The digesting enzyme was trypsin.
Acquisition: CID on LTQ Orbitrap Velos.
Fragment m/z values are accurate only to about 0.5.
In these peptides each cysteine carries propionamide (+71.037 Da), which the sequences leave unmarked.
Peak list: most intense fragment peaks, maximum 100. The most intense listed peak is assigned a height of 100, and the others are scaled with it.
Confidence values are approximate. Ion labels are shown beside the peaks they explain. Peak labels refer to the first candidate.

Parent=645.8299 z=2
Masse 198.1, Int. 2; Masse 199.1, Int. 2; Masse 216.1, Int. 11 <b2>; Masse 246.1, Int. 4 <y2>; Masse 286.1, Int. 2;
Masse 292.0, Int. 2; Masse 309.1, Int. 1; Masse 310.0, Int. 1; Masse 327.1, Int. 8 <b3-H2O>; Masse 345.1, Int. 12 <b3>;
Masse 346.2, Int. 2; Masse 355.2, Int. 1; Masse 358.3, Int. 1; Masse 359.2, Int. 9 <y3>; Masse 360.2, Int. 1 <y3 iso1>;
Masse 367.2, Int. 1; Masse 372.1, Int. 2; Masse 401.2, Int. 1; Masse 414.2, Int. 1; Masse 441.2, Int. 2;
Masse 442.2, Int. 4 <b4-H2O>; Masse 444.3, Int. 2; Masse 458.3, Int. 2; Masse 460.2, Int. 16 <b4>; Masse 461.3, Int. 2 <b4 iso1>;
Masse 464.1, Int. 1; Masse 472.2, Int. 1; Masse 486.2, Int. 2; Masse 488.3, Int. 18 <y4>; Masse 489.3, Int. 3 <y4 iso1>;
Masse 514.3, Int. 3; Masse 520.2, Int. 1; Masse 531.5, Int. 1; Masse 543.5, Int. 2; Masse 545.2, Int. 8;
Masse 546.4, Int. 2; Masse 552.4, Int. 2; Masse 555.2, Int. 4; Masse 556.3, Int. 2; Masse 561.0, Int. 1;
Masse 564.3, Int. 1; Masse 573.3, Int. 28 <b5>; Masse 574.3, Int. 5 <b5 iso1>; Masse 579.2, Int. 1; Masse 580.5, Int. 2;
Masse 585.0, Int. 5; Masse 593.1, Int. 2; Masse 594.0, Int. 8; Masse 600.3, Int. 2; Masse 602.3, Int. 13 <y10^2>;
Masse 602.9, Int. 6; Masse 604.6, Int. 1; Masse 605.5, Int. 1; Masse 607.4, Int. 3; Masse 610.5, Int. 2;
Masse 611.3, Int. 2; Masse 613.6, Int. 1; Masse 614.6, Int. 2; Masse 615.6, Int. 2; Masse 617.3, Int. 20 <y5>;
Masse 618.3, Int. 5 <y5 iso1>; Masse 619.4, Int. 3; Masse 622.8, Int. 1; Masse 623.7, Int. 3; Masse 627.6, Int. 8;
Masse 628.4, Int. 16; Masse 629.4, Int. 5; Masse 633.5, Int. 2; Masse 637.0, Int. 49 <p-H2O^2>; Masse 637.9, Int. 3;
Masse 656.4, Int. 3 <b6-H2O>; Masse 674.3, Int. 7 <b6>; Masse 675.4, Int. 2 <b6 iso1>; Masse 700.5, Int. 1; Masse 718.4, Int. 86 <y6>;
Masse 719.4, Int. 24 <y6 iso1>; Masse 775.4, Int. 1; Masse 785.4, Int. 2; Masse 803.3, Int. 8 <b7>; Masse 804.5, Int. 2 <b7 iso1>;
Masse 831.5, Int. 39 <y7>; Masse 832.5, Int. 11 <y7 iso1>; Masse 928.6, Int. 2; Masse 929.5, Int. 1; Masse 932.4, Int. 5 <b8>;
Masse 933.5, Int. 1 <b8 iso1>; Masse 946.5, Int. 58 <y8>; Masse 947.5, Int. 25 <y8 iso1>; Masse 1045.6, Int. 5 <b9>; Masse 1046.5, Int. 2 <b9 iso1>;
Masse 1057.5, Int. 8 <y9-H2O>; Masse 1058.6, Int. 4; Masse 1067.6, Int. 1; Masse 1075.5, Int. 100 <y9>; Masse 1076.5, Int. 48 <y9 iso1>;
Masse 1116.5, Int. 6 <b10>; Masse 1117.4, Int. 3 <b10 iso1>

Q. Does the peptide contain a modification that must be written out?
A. Negative.

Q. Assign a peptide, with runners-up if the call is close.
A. {"SKEDITEEIAR": "99%"}

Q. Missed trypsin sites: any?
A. The missed-cleavage count is 1, with no cut after K2.

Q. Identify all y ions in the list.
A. y2, y3, y4, y5, y6, y7, y8, y9 and y10.

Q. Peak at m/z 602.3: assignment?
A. The signal at m/z 602.3 corresponds to y10^2, namely the last 10 residues (KEDITEEIAR), charge 2+.